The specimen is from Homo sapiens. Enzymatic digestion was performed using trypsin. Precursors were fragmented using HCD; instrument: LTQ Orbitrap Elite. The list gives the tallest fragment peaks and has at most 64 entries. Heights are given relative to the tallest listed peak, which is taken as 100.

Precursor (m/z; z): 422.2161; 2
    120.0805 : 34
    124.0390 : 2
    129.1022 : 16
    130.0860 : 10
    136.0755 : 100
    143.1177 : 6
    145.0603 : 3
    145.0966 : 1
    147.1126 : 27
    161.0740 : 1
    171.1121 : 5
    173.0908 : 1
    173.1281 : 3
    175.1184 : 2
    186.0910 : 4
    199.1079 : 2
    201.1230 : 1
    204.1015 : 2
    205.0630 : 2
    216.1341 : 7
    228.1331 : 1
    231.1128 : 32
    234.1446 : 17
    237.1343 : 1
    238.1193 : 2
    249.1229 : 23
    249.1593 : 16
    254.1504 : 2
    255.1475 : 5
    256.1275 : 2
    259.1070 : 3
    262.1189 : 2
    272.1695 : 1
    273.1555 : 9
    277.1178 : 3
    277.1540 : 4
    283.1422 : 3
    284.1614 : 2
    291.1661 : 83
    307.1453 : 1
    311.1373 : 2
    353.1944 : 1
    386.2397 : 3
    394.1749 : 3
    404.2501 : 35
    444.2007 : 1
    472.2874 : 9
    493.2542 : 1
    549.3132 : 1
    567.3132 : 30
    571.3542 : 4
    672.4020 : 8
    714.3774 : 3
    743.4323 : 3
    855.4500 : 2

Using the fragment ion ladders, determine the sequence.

Precursor (2+) at m/z 422.2161: neutral mass 842.418 Da.

y series read C-terminus first; origin at water plus a proton (19.018):
y1 147.1126: +128.0948 = K
y2 234.1446: +87.0320 = S
y3 291.1661: +57.0215 = G
y4 404.2501: +113.0840 = L/I
y5 567.3132: +163.0631 = Y
y6 714.3774: +147.0642 = F
From the last y ion to the whole peptide (MH+): 129.05 = E

The peptide EFYIGSK is the match, with a theoretical mass of 842.417 Da. Caveat: nothing in these steps tells L from I.

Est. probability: 0.99
Peak annotations: imm(F) = 120.0805 | y1-H2O = 129.1022 | y1-NH3 = 130.0860 | imm(Y) = 136.0755 | IG-CO internal = 143.1177 | GS internal = 145.0603 | y1 = 147.1126 | IG internal = 171.1121 | y2-H2O = 216.1341 | y2 = 234.1446 | a2 = 249.1229 | YI-CO internal = 249.1593 | b2-H2O = 259.1070 | y3-H2O = 273.1555 | b2 = 277.1178 | YI internal = 277.1540 | FY-CO internal = 283.1422 | y5++ = 284.1614 | y3 = 291.1661 | FY internal = 311.1373 | y4-H2O = 386.2397 | y4 = 404.2501 | y5 = 567.3132 | y6 = 714.3774